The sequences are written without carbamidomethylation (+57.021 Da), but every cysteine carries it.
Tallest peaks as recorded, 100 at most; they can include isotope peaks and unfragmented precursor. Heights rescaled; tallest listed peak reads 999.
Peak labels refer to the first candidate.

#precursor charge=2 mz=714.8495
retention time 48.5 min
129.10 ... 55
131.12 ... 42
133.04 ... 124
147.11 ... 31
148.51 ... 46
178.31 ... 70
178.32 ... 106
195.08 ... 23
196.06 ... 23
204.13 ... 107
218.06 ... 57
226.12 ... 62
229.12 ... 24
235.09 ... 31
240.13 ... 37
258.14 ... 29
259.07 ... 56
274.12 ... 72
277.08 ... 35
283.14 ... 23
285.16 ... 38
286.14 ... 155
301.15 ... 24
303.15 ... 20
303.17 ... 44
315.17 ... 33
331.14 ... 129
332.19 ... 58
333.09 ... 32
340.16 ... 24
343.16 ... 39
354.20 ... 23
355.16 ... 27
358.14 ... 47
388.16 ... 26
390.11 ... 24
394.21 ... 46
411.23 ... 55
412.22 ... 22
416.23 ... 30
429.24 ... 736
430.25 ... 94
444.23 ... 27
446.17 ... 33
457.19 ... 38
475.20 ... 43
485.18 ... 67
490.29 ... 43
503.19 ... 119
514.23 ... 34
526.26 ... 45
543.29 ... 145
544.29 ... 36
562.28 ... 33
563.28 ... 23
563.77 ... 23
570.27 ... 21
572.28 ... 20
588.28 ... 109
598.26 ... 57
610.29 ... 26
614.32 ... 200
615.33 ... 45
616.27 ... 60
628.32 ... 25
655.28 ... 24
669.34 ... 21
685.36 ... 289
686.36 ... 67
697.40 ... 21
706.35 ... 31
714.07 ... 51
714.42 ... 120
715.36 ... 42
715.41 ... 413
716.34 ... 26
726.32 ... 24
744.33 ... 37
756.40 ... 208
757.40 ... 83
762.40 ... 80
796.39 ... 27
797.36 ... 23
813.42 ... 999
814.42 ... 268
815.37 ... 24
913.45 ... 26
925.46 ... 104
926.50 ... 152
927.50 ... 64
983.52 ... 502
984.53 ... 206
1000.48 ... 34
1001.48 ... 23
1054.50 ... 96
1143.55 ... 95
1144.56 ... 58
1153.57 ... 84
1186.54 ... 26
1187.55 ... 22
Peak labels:
  147.11 y1 +K
  204.13 y2 +G
  332.19 y3 +Q
  429.24 y4 +P
  543.29 y5 +N
  614.32 y6 +A
  685.36 y7 +A
  756.40 y8 +A
  813.42 y9 +G
  926.50 y10 +L
  983.52 y11 +G
  1143.55 y12 +C
  572.28 y12^2
  286.14 b3 +GDL
  446.17 b4 +C
  503.19 b5 +G
  616.27 b6 +L
  744.33 b8 +GA
  815.37 b9 +A
  129.10 y1-H2O
  315.17 y3-NH3
  411.23 y4-H2O
  412.22 y4-NH3
  526.26 y5-NH3
  796.39 y9-NH3
  563.77 y12-NH3^2
  485.18 b5-H2O
  598.26 b6-H2O
  655.28 b7-H2O
  726.32 b8-H2O
  797.36 b9-H2O
  258.14 a3
  475.20 a5
  588.28 a6
  716.34 a8
  218.06 internal CG
  226.12 internal PQ
  229.12 internal DL
  274.12 internal LC
  283.14 internal ANP
  331.14 internal LCG
  340.16 internal NPQ
  388.16 internal CGLG
  444.23 internal LCGL
  133.04 imm C(cam)
  430.25 y4+i
  544.29 y5+i
  615.33 y6+i
  686.36 y7+i
  757.40 y8+i
  814.42 y9+i
  927.50 y10+i
  984.53 y11+i
  1144.56 y12+i
Candidate: GDLCGLGAAANPQGK - 99%
PTMs: only the fixed ones | Elemental formula: C58H97N19O21S | Bond coverage: 12 of 14

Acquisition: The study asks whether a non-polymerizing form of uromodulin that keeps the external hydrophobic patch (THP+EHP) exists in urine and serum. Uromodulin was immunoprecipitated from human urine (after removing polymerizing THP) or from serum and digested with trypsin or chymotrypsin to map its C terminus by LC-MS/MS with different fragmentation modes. Conditions of this sample: organism: Homo sapiens; method: Orbitrap Fusion Lumos, trypsin digest, EThcD. Cleavage enzyme: trypsin. The technique used to fragment the peptides was HCD.